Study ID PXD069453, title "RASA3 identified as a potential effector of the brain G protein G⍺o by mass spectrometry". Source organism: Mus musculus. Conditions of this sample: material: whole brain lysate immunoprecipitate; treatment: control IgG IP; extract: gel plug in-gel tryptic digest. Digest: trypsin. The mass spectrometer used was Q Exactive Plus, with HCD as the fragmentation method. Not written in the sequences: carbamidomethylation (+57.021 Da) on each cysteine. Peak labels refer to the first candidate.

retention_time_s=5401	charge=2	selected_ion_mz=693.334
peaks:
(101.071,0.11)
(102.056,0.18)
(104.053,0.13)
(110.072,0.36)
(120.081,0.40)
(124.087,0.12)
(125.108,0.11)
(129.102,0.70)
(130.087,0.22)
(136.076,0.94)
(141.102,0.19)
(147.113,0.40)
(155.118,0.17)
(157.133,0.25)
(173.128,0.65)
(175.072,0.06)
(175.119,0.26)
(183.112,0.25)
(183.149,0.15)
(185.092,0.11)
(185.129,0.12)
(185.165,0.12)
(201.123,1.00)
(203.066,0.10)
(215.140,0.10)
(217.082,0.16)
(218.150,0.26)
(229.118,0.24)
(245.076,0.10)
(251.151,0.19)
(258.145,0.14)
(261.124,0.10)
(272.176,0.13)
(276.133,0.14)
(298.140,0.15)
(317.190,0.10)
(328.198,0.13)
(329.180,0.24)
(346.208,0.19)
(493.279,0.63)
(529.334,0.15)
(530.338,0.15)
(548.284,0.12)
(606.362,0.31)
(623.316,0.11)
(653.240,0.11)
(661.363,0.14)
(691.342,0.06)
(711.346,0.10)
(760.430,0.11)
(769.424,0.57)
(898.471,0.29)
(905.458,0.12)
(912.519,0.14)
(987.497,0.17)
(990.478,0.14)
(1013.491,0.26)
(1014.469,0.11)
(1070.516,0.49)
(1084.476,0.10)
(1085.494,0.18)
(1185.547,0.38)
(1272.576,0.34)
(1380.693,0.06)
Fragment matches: 101.071 imm Q | 102.056 imm E | 120.081 imm F | 129.102 y1-H2O | 130.087 y1-NH3 | 136.076 imm Y | 147.113 y1 | 173.128 a2 | 175.072 internal SD-CO | 183.112 b2-H2O | 201.123 b2 | 203.066 internal SD | 217.082 internal N(deam)E-CO | 218.150 y2 | 245.076 internal N(deam)E | 276.133 internal FQ | 298.140 b3-H2O | 328.198 y3-H2O | 329.180 y3-NH3 | 346.208 y3 | 493.279 y4 | 606.362 y5 | 769.424 y6 | 898.471 y7 | 1013.491 y8 | 1070.516 y9 | 1185.547 y10 | 1272.576 y11
Interpretation: LSDGN(deam)EYLFQAK (confident)
Modifications: deamidation on N5
Theoretical neutral mass: 1384.6511 Da
Matched intensity: 65%
Protein match: Spectrin beta chain, non-erythrocytic 1 (Sptbn1, Q62261)
Residues: 2278-2289
Species: Mus musculus
Measured neutral mass: 1384.653 Da
Order not fixed by the main ion series: none